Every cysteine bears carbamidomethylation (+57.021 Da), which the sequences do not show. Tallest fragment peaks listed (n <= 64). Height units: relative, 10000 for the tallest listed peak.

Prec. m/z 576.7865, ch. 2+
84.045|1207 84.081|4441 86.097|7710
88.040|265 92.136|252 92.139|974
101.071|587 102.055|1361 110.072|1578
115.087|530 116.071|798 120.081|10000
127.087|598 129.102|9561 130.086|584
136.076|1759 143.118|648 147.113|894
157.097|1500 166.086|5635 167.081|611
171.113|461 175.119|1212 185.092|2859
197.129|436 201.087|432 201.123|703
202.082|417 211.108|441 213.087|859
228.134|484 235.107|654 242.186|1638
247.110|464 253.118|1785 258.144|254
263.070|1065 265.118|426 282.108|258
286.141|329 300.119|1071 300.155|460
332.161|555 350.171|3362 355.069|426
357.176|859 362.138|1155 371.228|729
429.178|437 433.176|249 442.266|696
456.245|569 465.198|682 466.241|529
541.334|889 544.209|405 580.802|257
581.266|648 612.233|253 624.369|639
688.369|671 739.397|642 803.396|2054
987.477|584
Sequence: LKEAVM(+15.99)DPSF - 99%
PTMs: oxidation on M6; Chemical formula: C51H81N11O17S; Mass error: +4.5 ppm; Protein's organism: Roseburia intestinalis; Measured neutral mass: 1151.558 Da; Order taken from the database: L1-K2
Ions assigned:
84.045  Imm-E-H2O
84.081  Imm-K-NH3
86.097  Imm-L/I
88.040  Imm-D
102.055  Imm-E
120.081  Imm-F
143.118  internal AV-CO
157.097  internal PS-CO
166.086  y1+
167.081  internal PS-H2O
171.113  internal AV
185.092  internal PS
201.087  internal EA
213.087  internal DP
235.107  y2-H2O+
242.186  b2+
247.110  internal VM(+15.99)
253.118  y2+
258.144  internal KE
263.070  internal M(+15.99)D
282.108  internal DPS-H2O
300.119  internal DPS
300.155  internal EAV
332.161  y3-H2O+
350.171  y3+
362.138  internal VM(+15.99)D
371.228  b3+
433.176  internal AVM(+15.99)D
442.266  b4+
465.198  y4+
541.334  b5+
612.233  y5+
624.369  b6-CH4SO+
688.369  b6+
739.397  b7-CH4SO+
803.396  b7+
987.477  b9+

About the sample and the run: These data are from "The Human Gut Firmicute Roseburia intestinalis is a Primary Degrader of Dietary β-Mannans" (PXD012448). Sample from Roseburia intestinalis L1-82. Conditions of this sample: strain: L1-82; genome: PRJNA30005; medium: YCFA with 0.5% acetylated galactoglucomannan; time: mid-exponential phase. enzyme=trypsin. Run on Q Exactive, fragmented with HCD.